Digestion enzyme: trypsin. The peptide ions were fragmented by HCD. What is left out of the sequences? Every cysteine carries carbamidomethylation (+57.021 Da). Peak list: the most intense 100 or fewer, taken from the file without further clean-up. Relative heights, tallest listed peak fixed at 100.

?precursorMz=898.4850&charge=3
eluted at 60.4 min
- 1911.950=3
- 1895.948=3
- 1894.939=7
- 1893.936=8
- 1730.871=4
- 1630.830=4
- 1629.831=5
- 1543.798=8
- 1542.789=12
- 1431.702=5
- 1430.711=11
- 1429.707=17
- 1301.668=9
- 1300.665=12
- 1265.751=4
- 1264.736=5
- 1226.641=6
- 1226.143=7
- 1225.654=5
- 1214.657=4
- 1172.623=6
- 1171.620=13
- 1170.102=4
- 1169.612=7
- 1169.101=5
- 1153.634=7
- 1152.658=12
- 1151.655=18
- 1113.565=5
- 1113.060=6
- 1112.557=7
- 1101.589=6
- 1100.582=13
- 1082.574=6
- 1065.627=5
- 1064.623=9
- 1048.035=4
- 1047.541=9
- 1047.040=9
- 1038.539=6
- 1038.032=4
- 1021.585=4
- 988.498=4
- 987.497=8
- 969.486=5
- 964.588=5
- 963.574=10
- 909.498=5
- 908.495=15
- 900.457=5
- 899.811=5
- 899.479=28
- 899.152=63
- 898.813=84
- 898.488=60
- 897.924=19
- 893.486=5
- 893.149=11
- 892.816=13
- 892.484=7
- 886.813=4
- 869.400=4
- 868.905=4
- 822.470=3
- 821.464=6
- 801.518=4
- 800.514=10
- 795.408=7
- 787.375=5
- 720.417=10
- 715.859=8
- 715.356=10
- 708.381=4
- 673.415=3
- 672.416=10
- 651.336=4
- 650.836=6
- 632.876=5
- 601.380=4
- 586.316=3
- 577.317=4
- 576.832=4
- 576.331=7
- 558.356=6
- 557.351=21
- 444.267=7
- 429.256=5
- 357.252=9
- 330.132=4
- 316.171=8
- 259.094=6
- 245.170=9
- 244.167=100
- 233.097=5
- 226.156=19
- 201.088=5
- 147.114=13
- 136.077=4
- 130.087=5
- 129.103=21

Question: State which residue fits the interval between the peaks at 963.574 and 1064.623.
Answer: For a gap of 101.049, the match is threonine (T), with residue mass 101.048.

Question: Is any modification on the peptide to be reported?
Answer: No reportable modification.

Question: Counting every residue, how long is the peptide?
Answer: Residues: 23.

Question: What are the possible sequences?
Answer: {"EMEQLRLSLAEELSTYKAMLLPK": "99%"}

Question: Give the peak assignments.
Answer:
m/z 129.103: y(1)-H2O
m/z 130.087: y(1)-NH3
m/z 136.077: immonium Y
m/z 147.114: y(1)
m/z 201.088: internal-AE
m/z 226.156: y(2)-H2O
m/z 233.097: a(2)
m/z 244.167: y(2)
m/z 245.170: y(2) isotope
m/z 259.094: internal-EE
m/z 316.171: internal-AML
m/z 330.132: internal-AEE
m/z 357.252: y(3)
m/z 429.256: internal-AMLL
m/z 444.267: internal-KAML
m/z 576.331: y(10)²⁺
m/z 576.832: y(10)²⁺ isotope
m/z 586.316: b(10)²⁺
m/z 601.380: y(5)
m/z 632.876: y(11)²⁺
m/z 650.836: b(11)²⁺
m/z 651.336: b(11)²⁺ isotope
m/z 672.416: y(6)
m/z 673.415: y(6) isotope
m/z 715.356: b(12)²⁺
m/z 715.859: b(12)²⁺ isotope
m/z 787.375: b(6)
m/z 800.514: y(7)
m/z 801.518: y(7) isotope
m/z 892.484: precursor-H2O³⁺
m/z 892.816: precursor-NH3³⁺
m/z 893.149: precursor-NH3³⁺ isotope
m/z 893.486: precursor-NH3³⁺ 2nd isotope
m/z 898.488: precursor³⁺
m/z 900.457: b(7)
m/z 963.574: y(8)
m/z 969.486: b(8)-H2O
m/z 987.497: b(8)
m/z 988.498: b(8) isotope
m/z 1038.032: b(18)-H2O²⁺
m/z 1038.539: b(18)-H2O²⁺ isotope
m/z 1047.040: b(18)²⁺
m/z 1047.541: b(18)²⁺ isotope
m/z 1048.035: b(18)²⁺ 2nd isotope
m/z 1064.623: y(9)
m/z 1065.627: y(9) isotope
m/z 1082.574: b(9)-H2O
m/z 1100.582: b(9)
m/z 1101.589: b(9) isotope
m/z 1112.557: b(19)²⁺
m/z 1113.060: b(19)²⁺ isotope
m/z 1113.565: b(19)²⁺ 2nd isotope
m/z 1151.655: y(10)
m/z 1152.658: y(10) isotope
m/z 1169.101: b(20)²⁺
m/z 1169.612: b(20)²⁺ isotope
m/z 1171.620: b(10)
m/z 1172.623: b(10) isotope
m/z 1225.654: b(21)²⁺
m/z 1264.736: y(11)
m/z 1265.751: y(11) isotope
m/z 1300.665: b(11)
m/z 1301.668: b(11) isotope
m/z 1429.707: b(12)
m/z 1430.711: b(12) isotope
m/z 1542.789: b(13)
m/z 1543.798: b(13) isotope
m/z 1629.831: b(14)
m/z 1630.830: b(14) isotope
m/z 1730.871: b(15)
m/z 1893.936: b(16)
m/z 1894.939: b(16) isotope
m/z 1895.948: b(16) 2nd isotope

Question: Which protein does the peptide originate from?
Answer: Syncoilin (SYNC, Q9H7C4), residues 437 to 459.

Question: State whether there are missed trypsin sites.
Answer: Missed cleavages: 2; C-terminal to R6 and K17.